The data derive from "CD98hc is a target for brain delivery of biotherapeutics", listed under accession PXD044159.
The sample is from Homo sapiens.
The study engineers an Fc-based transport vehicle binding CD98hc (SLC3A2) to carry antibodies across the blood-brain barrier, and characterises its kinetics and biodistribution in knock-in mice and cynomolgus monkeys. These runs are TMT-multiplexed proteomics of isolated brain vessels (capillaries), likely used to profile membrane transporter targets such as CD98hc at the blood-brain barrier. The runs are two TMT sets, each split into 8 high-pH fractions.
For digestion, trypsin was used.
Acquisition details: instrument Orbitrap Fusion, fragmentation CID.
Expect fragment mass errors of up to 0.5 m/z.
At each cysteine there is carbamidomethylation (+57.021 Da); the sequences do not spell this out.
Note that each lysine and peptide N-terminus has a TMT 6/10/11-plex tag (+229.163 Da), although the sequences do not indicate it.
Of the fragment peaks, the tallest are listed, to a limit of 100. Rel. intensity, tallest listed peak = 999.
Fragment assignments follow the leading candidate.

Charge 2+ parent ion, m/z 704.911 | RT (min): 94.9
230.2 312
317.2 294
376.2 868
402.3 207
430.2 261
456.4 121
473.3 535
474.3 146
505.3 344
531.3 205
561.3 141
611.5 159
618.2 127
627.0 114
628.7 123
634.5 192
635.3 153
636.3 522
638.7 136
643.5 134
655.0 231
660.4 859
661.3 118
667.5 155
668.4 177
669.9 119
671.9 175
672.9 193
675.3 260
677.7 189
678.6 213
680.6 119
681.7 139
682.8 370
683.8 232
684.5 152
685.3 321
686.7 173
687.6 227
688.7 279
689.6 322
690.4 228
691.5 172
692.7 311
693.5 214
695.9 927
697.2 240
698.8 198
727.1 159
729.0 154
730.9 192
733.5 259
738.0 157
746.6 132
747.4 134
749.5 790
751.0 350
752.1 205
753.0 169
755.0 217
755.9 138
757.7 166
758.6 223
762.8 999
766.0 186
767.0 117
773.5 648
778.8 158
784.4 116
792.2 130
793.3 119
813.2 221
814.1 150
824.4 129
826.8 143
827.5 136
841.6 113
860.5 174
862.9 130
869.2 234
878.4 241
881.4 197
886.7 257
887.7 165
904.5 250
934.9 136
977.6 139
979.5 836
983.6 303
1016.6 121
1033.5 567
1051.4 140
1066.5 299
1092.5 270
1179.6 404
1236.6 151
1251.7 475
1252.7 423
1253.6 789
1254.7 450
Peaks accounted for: y1 (376.2); y2 (505.3); y3 (636.3); y4 (749.5); y5 (878.4); y6 (979.5); y7 (1092.5); b1 (317.2); b2 (430.2); b3 (531.3); b4 (660.4); b5 (773.5); b6 (904.5); b7 (1033.5); y5-H2O (860.5); a2 (402.3); precursor-H2O^2 (695.9); b4 iso1 (661.3)
Peptide call: SITEIMEK
Confidence: 0.99
Modifications: only the fixed ones
Monoisotopic mass: 1407.8049 Da
Intensity explained: 32%
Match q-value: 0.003
Source protein: Laminin subunit alpha-1 (LAMA1, P25391)
Species: Homo sapiens
Measured neutral mass: 1407.807 Da
Specificity: one end was not made by the enzyme